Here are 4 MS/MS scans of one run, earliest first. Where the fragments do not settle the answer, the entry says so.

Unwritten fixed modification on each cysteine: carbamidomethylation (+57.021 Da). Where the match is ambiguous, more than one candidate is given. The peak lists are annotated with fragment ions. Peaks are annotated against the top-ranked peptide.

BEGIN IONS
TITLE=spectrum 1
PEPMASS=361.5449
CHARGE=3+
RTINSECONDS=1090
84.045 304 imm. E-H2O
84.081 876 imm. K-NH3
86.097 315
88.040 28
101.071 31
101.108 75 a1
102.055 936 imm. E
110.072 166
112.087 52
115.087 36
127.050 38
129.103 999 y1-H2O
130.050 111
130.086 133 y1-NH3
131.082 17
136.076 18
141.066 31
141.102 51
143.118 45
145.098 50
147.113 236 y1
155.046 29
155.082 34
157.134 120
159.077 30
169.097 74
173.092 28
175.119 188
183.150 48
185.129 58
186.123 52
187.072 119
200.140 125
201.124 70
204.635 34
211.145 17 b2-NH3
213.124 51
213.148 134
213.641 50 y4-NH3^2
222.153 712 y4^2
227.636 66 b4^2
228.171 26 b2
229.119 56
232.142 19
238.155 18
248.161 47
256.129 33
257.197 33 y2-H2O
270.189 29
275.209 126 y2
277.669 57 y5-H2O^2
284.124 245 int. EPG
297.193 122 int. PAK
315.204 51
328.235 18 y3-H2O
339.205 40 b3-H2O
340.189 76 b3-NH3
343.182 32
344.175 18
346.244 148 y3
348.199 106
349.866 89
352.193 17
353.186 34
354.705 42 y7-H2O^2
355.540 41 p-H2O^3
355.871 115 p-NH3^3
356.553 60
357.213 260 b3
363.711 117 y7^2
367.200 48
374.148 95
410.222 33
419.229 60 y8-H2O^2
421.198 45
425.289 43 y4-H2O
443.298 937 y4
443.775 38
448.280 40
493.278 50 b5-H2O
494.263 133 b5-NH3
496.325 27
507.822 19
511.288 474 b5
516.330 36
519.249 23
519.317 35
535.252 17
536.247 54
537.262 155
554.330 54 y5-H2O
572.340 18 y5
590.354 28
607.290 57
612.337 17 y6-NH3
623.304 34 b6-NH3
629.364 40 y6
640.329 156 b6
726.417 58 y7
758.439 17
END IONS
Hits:
- KVEPGEPAKK [99%]
Molecular formula: C48H83N13O15; Theoretical neutral mass: 1081.6132 Da; Precursor error: -0.3 ppm; From protein: UPF0690 protein C1orf52 (C1orf52, Q8N6N3)

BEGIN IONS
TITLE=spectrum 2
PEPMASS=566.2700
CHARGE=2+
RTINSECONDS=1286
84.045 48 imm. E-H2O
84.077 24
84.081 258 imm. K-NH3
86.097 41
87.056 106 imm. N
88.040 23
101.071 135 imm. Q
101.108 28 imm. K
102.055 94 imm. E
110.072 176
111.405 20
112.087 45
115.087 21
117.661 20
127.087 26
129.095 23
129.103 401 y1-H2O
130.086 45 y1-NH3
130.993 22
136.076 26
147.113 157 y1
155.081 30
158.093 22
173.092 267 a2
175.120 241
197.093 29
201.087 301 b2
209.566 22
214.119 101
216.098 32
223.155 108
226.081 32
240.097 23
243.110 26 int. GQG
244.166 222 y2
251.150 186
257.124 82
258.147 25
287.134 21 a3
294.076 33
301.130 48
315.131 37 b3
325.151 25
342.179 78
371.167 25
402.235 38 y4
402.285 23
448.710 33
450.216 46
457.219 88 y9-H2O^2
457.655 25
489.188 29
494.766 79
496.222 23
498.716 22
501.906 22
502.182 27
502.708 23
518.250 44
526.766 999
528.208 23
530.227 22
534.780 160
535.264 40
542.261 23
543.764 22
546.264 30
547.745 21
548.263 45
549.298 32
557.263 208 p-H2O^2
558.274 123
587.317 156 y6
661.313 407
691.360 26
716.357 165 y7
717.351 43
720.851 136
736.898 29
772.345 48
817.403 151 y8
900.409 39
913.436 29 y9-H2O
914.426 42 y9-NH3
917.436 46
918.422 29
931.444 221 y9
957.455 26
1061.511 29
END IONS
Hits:
- AENTEGQGTPK [99%]
Molecular formula: C45H74N14O20; Theoretical neutral mass: 1130.5204 Da; Precursor error: +4.5 ppm; From protein: DnaJ homolog subfamily C member 17 (DNAJC17, Q9NVM6)

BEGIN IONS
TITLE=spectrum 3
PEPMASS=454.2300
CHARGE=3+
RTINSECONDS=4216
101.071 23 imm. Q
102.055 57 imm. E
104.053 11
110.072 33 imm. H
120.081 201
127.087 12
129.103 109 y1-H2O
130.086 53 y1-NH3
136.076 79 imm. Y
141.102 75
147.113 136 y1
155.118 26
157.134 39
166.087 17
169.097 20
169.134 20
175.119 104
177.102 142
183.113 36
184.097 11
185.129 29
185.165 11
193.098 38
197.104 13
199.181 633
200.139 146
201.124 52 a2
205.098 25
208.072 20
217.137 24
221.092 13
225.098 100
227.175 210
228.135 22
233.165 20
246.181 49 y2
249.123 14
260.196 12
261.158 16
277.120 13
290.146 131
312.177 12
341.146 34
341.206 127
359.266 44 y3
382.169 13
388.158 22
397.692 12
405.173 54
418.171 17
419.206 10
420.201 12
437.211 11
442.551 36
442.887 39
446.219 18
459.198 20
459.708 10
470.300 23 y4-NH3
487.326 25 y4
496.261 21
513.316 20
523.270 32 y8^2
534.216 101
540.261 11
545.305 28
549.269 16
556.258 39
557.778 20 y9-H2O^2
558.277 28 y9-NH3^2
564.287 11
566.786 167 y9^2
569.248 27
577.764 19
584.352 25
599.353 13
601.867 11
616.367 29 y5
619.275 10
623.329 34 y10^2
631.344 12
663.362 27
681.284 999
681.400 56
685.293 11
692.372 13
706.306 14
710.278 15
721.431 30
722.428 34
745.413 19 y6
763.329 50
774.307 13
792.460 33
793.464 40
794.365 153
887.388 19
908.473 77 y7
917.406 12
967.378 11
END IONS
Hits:
- N(deam)ISHYEEQLVK [90%]
- NISHYEEQLVK picked at isotope +1 [5%]
The 1 Da shift has two readings: isotope or deamidation.
Molecular formula: C60H93N15O21; Theoretical neutral mass: 1359.6670 Da; Precursor error: +0.8 ppm; From protein: cAMP-dependent protein kinase type II-alpha regulatory subunit (PRKAR2A, P13861)

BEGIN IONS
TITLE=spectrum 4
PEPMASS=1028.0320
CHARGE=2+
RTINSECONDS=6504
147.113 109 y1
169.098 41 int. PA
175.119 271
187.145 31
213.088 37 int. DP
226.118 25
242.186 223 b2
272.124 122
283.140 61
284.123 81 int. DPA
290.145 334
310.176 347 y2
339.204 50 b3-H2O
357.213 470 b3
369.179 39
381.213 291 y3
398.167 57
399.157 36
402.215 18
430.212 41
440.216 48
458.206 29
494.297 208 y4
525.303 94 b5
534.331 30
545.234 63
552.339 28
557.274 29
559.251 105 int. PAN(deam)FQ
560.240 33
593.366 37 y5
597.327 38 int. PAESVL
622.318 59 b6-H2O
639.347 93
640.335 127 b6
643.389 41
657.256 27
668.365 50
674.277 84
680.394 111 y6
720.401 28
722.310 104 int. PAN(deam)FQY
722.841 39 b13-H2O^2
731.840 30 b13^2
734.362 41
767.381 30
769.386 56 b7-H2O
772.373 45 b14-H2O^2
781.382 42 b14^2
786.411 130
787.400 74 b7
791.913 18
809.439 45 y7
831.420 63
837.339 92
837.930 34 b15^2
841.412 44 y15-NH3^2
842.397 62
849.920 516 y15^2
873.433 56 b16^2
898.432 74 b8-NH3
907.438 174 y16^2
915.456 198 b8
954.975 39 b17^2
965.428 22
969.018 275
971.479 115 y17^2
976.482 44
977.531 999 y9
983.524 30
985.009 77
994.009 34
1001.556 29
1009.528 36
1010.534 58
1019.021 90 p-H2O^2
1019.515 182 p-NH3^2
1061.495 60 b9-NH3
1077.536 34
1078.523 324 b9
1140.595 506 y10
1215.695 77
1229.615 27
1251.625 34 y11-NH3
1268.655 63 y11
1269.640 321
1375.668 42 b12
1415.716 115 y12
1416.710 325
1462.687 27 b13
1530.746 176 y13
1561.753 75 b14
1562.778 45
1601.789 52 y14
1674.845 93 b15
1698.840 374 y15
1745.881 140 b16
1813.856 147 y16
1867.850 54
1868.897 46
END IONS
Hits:
- LKDPAN(deam)FQYPAESVLAYK [50%]
- LKDPANFQ(deam)YPAESVLAYK [45%]
Positional isomers that this scan does not fully resolve.
From protein: NAD(P)H dehydrogenase [quinone] 1 (NQO1, P15559)

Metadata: Sample origin: Homo sapiens. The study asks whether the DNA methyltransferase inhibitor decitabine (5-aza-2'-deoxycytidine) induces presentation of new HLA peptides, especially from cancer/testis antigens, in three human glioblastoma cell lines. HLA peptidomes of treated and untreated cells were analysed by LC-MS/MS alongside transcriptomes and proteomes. The sample: material: glioblastoma cell line cells. Note that fragmentation was by HCD.